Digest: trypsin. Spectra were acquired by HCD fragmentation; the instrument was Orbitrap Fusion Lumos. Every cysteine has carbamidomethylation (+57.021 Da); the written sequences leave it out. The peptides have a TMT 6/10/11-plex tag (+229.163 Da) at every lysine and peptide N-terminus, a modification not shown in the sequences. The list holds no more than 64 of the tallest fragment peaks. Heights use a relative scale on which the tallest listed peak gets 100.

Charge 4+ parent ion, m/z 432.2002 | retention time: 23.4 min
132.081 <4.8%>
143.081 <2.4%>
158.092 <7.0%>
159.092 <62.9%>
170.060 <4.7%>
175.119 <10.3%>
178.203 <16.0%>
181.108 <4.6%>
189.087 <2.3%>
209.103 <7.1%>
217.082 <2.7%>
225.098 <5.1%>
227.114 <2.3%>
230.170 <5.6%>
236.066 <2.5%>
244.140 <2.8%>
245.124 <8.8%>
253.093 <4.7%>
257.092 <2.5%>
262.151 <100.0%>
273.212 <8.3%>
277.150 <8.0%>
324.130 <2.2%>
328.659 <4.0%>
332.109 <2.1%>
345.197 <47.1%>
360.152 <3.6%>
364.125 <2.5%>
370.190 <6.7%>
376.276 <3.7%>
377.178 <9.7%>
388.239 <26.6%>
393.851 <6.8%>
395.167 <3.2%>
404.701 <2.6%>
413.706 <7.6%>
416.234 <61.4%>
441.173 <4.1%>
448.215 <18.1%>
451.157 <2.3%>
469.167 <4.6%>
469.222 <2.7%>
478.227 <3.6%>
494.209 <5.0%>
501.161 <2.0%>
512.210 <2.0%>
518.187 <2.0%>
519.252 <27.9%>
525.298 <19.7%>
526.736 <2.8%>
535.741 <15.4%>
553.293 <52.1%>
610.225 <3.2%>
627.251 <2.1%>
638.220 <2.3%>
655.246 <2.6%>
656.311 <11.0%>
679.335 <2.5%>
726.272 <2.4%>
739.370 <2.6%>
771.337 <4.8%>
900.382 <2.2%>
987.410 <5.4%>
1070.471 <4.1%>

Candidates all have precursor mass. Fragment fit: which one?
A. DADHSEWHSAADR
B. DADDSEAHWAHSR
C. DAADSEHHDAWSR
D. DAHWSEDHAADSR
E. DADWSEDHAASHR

It's D: DAHWSEDHAADSR. Ion types: b and y; matched: 8 for A, 6 for B, 5 for C, 21 for D and 3 for E.

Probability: 0.99
Peak assignments: 262.15: y2 | 159.09: imm. W | 416.23: b2 | 553.29: b3 | 345.20: b1 | 519.25: y5 | 388.24: a2 | 525.30: a3 | 448.22: y4 | 535.74: b7++ | 656.31: y6 | 175.12: y1 | 377.18: y3 | 245.12: y2-NH3 | 277.15: b3++ | 413.71: b5++ | 209.10: AH internal | 158.09: y1-NH3 | 370.19: b4++ | 230.17: cleaved tag | 987.41: y9 | 225.10: DH-CO internal | 494.21: y9++ | 771.34: y7 | 253.09: DH internal | 181.11: AH-CO internal | 469.17: SEDH internal | 1070.47: b7 | 328.66: y6++ | 478.23: b6++ | 360.15: y3-NH3 | 395.17: DHAA internal | 526.74: b7-H2O++ | 244.14: y2-H2O | 469.22: b6-H2O++ | 217.08: SE internal | 404.70: b5-H2O++ | 739.37: b4 | 143.08: AA internal | 189.09: SE-CO internal | 324.13: DHA internal | 900.38: y8 | 332.11: SED internal | 518.19: WSED internal